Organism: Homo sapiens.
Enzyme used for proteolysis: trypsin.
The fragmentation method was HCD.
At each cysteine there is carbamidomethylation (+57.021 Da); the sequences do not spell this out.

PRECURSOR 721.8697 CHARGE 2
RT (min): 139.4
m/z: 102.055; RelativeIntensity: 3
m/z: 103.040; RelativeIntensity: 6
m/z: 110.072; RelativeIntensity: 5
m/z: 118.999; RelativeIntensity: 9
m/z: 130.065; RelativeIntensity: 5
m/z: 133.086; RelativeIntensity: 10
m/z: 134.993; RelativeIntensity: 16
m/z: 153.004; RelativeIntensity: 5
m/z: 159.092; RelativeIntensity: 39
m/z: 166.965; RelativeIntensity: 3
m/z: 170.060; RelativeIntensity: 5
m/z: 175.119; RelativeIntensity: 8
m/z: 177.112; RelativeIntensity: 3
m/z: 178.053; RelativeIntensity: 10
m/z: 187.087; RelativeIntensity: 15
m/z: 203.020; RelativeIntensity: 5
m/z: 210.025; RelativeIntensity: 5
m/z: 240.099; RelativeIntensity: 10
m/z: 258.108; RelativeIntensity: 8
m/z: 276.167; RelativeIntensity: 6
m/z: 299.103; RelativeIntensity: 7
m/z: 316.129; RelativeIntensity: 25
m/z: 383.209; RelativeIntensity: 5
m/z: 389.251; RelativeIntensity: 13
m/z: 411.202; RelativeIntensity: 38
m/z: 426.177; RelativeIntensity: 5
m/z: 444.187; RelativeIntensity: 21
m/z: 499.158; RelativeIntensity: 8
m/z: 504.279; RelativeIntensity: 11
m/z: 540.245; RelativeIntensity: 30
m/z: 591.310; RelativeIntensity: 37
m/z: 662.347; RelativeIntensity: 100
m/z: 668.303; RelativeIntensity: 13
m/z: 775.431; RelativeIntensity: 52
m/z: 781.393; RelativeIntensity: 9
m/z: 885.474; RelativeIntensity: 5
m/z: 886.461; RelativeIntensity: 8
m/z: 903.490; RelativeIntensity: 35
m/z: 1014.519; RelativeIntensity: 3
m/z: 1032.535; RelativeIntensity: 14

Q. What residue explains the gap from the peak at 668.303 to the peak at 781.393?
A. Spacing 113.090 -> leucine or isoleucine (L/I), residue mass 113.084.

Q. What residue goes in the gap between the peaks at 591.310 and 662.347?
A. Peak-to-peak difference 71.037; matches alanine (A), residue mass 71.037.

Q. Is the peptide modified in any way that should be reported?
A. Yes. Modification(s): cyclisation to pyroglutamate on the N-terminus.

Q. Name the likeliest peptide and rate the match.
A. [Gln->pyro-Glu]-QIWEQIASDLTR
Certainty: 0.99

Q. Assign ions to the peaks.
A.
mz,ion
102.055,immonium E
159.092,immonium W
175.119,y1
240.099,int. EQ-H2O
258.108,int. EQ
276.167,y2
316.129,int. WE
383.209,a3
389.251,y3
411.202,b3
426.177,int. WEQ-H2O
444.187,int. WEQ
504.279,y4
540.245,b4
591.310,y5
662.347,y6
668.303,b5
775.431,y7
781.393,b6
885.474,y8-H2O
886.461,y8-NH3
903.490,y8
1014.519,y9-H2O
1032.535,y9

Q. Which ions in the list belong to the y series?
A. y1, y2, y3, y4, y5, y6, y7, y8 and y9.

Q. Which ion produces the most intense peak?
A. The identity of the m/z 662.347 peak is y6: the last 6 residues (ASDLTR), charge 1+.

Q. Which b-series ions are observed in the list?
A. b3, b4, b5 and b6.

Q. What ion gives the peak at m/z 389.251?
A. The m/z 389.251 peak is y3, meaning the last 3 residues (LTR), charge 1+.